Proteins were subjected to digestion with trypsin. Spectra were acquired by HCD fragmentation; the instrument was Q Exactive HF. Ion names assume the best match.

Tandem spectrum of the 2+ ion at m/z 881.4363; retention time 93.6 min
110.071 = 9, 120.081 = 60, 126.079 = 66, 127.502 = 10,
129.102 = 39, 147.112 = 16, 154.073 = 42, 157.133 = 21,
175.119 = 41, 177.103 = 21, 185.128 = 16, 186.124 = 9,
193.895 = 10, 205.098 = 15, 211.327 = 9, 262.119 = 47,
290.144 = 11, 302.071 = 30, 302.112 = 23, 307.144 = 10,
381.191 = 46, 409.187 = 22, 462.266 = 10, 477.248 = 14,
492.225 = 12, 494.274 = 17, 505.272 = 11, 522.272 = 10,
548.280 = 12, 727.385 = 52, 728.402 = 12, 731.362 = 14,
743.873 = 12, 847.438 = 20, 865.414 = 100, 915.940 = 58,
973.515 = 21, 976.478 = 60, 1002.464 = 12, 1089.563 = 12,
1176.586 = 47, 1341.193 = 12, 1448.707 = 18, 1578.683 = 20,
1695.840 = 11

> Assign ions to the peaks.
175.119 is y(1), 847.438 is y(7), 976.478 is y(8), 1089.563 is y(9), 1176.586 is y(10), 1448.707 is y(13), 185.128 is b(2), 157.133 is a(2)

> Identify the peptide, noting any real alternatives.
ALESGQSIEAEVEMLR (prob. 99%)

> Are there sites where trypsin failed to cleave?
Zero.

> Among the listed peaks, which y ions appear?
y1, y7, y8, y9, y10 and y13.

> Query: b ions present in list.
b2.

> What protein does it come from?
At5g04420 (T32M21_20, Q9LZ83), residues 471 to 486 (other genes whose proteins hold it: 3).